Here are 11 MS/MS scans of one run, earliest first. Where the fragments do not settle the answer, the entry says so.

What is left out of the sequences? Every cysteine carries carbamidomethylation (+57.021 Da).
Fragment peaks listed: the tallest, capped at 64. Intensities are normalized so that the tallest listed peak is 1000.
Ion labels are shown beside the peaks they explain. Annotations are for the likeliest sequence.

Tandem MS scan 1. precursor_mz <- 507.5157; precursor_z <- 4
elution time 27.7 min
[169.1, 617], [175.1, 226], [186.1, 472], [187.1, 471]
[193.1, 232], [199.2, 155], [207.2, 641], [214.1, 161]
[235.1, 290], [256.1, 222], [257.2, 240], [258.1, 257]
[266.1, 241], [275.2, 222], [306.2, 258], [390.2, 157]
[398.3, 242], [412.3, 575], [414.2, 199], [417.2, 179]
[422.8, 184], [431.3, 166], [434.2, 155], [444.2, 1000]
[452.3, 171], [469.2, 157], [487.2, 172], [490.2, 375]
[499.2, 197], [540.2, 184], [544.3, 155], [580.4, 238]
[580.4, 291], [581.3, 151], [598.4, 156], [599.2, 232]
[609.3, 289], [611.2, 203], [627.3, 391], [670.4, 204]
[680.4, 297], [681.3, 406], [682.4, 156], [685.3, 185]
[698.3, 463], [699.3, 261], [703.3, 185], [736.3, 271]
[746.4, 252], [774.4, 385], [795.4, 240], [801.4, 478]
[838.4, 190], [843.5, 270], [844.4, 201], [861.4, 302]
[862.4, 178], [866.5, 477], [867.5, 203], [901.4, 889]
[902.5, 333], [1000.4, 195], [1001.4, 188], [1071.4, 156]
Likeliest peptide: unassigned

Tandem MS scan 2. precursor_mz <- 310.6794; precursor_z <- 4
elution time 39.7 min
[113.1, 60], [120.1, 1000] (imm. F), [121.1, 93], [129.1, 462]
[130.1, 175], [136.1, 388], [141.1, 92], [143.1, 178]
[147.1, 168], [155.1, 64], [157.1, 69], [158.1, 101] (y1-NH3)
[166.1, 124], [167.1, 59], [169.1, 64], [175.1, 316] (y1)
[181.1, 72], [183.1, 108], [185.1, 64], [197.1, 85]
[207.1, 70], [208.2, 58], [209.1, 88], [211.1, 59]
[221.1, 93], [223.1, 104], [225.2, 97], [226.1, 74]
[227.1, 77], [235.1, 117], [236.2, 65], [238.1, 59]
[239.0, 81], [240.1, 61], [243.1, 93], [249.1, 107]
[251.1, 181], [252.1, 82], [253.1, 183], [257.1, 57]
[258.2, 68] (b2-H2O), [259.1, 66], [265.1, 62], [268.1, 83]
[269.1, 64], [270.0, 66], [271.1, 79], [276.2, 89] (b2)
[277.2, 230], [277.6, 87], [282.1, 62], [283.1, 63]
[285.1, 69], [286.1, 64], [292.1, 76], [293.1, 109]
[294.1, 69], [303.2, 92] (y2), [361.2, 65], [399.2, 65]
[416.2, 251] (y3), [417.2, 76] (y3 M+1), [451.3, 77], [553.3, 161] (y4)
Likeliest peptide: FKNISPHLQR
Reliability: 0.90
Other possibilities: -
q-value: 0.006

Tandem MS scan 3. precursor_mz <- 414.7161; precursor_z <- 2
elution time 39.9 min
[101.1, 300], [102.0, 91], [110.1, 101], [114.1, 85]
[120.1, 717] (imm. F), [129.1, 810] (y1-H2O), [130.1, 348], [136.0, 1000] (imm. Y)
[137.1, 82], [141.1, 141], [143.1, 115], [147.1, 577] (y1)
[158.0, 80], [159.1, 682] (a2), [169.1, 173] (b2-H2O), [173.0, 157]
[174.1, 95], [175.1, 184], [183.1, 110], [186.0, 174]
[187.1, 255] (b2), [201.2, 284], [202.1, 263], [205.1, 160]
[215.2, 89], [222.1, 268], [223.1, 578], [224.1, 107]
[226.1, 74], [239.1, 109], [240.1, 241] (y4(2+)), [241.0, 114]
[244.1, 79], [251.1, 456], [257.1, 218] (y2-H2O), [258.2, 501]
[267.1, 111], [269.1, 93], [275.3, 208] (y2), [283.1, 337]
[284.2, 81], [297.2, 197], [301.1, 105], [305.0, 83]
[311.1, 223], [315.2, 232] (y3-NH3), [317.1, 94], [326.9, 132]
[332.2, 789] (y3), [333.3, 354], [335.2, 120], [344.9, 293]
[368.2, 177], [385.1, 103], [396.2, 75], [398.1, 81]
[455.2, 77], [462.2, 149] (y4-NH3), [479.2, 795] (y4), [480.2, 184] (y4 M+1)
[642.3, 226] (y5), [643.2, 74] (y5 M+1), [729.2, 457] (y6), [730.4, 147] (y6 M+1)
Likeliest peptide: VSYFGQK
Reliability: 0.98
Other possibilities: -
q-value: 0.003

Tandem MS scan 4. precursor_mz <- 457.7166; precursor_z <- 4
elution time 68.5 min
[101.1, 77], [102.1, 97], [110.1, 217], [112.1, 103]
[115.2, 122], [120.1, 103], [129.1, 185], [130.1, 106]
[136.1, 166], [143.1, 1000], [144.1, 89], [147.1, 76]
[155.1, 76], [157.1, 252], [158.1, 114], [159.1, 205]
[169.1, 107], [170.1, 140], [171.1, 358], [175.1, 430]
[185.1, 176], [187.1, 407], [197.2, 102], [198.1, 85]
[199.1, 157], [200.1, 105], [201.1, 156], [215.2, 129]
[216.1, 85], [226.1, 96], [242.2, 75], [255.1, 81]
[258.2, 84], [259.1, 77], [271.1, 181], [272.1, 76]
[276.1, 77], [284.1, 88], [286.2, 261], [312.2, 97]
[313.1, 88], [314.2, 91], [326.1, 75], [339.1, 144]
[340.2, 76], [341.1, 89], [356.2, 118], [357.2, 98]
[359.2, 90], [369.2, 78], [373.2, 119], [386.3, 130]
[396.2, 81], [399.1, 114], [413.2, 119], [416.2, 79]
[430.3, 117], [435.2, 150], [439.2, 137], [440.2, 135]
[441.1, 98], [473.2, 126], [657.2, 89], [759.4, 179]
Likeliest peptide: none found

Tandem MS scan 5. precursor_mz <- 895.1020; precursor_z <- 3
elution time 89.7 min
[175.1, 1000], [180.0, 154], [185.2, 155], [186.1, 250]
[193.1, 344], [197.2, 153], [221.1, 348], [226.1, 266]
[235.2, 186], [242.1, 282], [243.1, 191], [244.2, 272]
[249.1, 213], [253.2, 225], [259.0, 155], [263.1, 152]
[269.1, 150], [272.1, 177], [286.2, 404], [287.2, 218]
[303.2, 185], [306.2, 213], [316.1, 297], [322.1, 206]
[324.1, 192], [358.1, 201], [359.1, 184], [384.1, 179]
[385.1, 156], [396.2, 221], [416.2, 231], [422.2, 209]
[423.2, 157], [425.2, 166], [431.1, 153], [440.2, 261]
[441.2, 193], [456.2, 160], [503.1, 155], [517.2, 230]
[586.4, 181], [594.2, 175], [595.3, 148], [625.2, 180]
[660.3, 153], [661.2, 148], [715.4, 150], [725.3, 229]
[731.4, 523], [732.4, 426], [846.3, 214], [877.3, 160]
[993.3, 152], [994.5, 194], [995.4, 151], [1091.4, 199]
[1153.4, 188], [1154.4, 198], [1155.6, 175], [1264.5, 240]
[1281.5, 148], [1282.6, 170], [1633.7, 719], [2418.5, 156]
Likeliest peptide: no confident match

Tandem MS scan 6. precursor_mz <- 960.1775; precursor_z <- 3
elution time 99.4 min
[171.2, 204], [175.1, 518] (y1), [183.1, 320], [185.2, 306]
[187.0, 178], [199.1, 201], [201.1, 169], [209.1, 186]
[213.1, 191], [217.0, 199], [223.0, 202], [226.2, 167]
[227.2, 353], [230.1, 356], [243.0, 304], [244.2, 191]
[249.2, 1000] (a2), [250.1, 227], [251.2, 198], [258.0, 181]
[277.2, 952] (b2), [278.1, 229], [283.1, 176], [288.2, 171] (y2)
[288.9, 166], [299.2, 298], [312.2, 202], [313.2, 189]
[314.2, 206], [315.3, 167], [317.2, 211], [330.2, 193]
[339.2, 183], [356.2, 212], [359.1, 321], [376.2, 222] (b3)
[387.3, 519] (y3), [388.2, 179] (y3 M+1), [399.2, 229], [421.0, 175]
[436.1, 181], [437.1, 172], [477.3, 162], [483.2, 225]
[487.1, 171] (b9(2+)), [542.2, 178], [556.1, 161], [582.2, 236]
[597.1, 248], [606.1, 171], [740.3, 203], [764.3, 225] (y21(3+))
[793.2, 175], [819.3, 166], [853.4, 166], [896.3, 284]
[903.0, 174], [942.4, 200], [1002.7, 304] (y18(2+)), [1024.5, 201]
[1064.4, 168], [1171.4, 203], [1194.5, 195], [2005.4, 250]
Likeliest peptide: IYVVNQGTPLANGTPEQIRNNPDVIR
Reliability: 0.90
Other possibilities: -
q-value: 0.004

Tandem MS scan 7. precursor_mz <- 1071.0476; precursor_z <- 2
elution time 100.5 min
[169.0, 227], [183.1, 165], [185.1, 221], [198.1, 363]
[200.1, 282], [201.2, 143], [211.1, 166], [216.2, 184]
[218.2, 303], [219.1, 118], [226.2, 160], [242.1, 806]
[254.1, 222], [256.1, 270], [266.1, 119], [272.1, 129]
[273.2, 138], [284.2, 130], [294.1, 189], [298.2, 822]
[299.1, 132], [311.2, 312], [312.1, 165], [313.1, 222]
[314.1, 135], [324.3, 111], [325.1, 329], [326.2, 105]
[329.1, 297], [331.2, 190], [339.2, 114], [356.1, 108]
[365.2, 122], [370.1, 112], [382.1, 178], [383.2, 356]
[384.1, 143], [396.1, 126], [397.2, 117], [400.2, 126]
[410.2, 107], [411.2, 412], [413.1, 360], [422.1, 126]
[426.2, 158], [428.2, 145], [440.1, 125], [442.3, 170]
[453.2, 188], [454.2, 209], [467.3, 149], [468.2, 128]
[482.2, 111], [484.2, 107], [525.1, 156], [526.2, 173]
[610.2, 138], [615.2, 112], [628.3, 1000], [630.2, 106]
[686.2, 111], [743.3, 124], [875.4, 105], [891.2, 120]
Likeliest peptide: not identified

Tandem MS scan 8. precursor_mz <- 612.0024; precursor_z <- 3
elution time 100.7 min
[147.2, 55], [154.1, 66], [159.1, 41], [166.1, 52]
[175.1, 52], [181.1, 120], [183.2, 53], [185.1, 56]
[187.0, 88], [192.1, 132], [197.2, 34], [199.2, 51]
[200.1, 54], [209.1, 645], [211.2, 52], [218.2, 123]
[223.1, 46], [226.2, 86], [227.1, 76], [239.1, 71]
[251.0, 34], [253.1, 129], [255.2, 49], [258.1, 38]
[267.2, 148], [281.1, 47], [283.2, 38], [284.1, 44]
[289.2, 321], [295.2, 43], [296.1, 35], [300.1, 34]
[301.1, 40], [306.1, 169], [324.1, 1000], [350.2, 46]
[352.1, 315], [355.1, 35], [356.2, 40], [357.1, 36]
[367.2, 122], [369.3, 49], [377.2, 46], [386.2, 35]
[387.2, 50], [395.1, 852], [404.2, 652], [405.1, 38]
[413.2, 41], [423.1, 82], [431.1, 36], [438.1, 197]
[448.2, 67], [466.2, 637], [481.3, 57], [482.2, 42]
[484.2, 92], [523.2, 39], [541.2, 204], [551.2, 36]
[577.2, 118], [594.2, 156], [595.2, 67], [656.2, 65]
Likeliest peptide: no peptide assigned

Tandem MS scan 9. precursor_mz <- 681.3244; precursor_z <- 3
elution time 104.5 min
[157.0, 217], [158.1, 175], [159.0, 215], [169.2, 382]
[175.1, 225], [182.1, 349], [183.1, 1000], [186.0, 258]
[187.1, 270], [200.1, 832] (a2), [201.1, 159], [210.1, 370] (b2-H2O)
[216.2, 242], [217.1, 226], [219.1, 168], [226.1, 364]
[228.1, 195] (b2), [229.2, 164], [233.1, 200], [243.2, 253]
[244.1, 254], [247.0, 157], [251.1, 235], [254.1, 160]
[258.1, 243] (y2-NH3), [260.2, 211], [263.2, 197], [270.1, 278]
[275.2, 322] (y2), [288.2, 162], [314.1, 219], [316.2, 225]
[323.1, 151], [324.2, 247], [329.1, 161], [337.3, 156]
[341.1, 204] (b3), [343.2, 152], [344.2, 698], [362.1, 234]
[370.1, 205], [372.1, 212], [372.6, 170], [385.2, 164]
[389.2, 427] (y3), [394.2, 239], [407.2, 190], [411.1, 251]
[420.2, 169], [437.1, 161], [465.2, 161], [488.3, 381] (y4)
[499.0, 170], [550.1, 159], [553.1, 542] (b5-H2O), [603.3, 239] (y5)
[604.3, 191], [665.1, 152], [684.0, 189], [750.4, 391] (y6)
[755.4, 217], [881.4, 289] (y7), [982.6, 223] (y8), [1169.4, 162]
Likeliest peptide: QVIDDMATDATMFDVNKK
Reliability: 0.99
Other possibilities: -
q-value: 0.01

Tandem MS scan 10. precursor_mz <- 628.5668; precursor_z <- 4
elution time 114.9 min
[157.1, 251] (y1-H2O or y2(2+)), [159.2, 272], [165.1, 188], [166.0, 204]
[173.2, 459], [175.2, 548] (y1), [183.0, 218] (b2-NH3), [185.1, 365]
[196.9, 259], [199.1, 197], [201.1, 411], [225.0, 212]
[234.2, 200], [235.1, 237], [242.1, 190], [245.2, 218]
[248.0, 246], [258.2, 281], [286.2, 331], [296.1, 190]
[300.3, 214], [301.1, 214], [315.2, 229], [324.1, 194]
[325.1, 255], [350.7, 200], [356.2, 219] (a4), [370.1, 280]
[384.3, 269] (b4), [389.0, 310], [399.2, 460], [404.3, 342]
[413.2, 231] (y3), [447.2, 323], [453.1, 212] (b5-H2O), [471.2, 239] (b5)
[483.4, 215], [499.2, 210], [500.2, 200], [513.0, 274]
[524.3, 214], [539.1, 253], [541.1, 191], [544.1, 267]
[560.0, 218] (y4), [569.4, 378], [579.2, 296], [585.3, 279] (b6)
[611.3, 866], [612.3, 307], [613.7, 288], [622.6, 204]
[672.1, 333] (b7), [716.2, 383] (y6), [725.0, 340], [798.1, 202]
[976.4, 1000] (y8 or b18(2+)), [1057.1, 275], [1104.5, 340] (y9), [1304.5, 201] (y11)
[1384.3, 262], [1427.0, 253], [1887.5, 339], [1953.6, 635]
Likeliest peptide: KAAISNSFCEVSLQPYGVFTHR
Reliability: 0.99
Other possibilities: -
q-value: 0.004

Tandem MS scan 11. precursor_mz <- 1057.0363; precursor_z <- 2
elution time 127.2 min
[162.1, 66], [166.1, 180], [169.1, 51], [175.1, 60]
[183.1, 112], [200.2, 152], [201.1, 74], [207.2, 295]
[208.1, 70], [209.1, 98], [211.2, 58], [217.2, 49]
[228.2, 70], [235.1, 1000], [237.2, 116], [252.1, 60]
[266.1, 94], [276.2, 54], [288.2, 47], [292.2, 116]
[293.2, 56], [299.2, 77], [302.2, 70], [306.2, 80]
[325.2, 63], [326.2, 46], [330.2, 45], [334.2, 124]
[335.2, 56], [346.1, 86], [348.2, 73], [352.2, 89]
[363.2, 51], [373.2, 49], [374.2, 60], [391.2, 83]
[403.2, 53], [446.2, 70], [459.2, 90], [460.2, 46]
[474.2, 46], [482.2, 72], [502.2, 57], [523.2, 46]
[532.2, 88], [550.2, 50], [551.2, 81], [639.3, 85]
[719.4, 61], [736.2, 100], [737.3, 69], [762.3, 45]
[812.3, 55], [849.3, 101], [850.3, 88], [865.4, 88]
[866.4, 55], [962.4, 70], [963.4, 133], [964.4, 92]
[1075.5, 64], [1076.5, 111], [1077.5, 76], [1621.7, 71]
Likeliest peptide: no confident match

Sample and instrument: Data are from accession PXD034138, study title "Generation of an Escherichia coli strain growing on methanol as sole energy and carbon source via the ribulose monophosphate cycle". The sample analysed here came from Escherichia coli. Sample conditions: material: cells. Proteolysis was carried out with trypsin. The instrument was Orbitrap Fusion Lumos. Fragments were measured at unit resolution, so match them within 0.5 m/z.